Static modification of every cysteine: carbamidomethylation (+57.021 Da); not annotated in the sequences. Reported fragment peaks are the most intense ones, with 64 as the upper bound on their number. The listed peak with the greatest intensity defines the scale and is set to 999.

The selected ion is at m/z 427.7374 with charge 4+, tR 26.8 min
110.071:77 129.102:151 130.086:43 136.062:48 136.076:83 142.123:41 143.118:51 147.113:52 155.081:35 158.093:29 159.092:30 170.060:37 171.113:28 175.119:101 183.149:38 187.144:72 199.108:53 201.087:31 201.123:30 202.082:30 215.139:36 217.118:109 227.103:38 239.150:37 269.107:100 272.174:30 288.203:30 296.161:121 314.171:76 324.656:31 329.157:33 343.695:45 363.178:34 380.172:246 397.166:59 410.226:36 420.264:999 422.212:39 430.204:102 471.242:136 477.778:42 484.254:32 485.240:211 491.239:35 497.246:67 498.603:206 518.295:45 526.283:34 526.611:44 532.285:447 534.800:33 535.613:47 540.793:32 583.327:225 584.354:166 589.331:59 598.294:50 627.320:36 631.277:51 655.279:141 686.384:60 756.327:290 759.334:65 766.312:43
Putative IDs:
1. LTGRDPNDVRPIQAR, 0.99
Chemical formula: C71H122N26O23 | Monoisotopic mass: 1706.9176 Da | Matched intensity: 43% | Bond coverage: 8 of 14 | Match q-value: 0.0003 | Protein match: Pinin (Pnn, O35691) | Organism: Mus musculus | Stretches of unproven order: G3-D5, V9-R10, P11-A14
Peak labels: y1-NH3+ = 158.093, y1+ = 175.119, a2+ = 187.144, b2+ = 215.139, int(GRD) = 329.157, y7++ = 420.264, int(TGRD) = 430.204, y8++ = 477.778, y13+++ = 498.603, y9-NH3++ = 526.283, y14+++ = 532.285, y9++ = 534.800, y10++ = 583.327, y5+ = 584.354

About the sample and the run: Biological source: Mus musculus. Experimental condition: strain: Min6; material: pancreatic beta cell line cells; treatment: anti-Flag pull-down; extract: Flag immunoprecipitation eluate. Digestion was done with trypsin. Fragmentation by HCD; spectra measured on Orbitrap Fusion Lumos.